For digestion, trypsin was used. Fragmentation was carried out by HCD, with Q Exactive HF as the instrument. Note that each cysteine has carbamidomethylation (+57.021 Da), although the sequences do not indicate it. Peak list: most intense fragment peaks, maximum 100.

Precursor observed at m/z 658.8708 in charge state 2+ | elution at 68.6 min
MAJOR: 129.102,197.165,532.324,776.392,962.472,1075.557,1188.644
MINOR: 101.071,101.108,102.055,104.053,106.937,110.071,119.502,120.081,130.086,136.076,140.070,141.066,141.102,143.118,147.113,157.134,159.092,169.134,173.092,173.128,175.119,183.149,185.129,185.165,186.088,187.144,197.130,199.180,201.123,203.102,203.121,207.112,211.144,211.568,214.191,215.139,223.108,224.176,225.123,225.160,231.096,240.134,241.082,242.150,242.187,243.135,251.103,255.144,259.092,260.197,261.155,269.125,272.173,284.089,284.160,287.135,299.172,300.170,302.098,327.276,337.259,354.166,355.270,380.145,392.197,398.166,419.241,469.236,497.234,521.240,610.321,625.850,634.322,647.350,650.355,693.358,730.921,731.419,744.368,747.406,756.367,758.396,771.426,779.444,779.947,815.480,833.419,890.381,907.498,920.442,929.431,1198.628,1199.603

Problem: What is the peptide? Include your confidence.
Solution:
1) KIIWEDIFPR (prob. 0.99)

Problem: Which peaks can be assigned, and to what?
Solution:
101.108  a1
102.055  Imm-E
120.081  Imm-F
159.092  Imm-W
175.119  y1
214.191  a2
224.176  b2-H2O
225.160  b2-NH3
242.187  b2
255.144  y2-NH3
272.173  y2
300.170  IW internal
327.276  a3
337.259  b3-H2O
355.270  b3
419.241  y3
532.324  y4
647.350  y5
650.355  prec-NH3(2+)
776.392  y6
962.472  y7
1075.557  y8
1188.644  y9

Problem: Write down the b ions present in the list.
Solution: b2 and b3.

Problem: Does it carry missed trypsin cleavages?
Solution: 1 left uncut: after K1.